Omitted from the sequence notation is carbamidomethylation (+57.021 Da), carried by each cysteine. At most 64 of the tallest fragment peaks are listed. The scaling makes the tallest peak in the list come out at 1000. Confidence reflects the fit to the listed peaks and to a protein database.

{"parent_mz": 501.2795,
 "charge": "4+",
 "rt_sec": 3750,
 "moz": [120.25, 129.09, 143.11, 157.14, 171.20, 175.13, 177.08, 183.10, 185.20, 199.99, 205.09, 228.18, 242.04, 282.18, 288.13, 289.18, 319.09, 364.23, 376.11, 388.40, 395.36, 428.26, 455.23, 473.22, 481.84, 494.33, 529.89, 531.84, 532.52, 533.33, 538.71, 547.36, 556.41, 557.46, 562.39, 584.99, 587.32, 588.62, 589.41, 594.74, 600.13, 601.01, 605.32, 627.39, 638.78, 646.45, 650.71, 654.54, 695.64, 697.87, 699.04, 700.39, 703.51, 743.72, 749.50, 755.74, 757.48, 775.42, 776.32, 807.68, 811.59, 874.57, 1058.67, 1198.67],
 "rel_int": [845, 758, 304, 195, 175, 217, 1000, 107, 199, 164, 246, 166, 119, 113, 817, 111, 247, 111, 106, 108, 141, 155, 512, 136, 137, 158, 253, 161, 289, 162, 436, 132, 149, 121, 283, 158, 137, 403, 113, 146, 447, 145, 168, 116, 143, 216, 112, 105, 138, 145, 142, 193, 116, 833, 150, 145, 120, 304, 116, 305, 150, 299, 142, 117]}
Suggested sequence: GFIAKGELQALVEKDDLR (confident)
Error: -0.3 ppm | Matched intensity: 49% | Cleavages seen: 11 of 17 | Protein match: Transaldolase (tal, A0AAX3WE21) | Location: 23-40 | Taxon: Methylorubrum extorquens
Peak assignments: 120.25 (immonium F) | 157.14 (y1-H2O) | 175.13 (y1) | 177.08 (a2) | 205.09 (b2) | 288.13 (y2) | 388.40 (y6²⁺) | 473.22 (b9²⁺) | 494.33 (y8²⁺) | 529.89 (y9²⁺) | 538.71 (y14³⁺) | 600.13 (y16³⁺) | 646.45 (y5) | 650.71 (y11²⁺) | 703.51 (b7) | 743.72 (y13²⁺) | 757.48 (y6-H2O) | 775.42 (y6) | 776.32 (y6 13C) | 807.68 (y14²⁺) | 874.57 (y7) | 1058.67 (y9)

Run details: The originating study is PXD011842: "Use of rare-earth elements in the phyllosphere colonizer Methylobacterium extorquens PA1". Species: Methylorubrum extorquens PA1. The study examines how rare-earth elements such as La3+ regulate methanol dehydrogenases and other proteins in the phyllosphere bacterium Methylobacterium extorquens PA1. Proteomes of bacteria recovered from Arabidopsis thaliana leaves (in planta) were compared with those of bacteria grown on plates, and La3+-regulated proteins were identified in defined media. The peptides come from proteins digested with trypsin. The fragmentation method was HCD, and the measurements were made on Orbitrap Fusion. Fragments were measured at unit resolution, so match them within 0.5 m/z.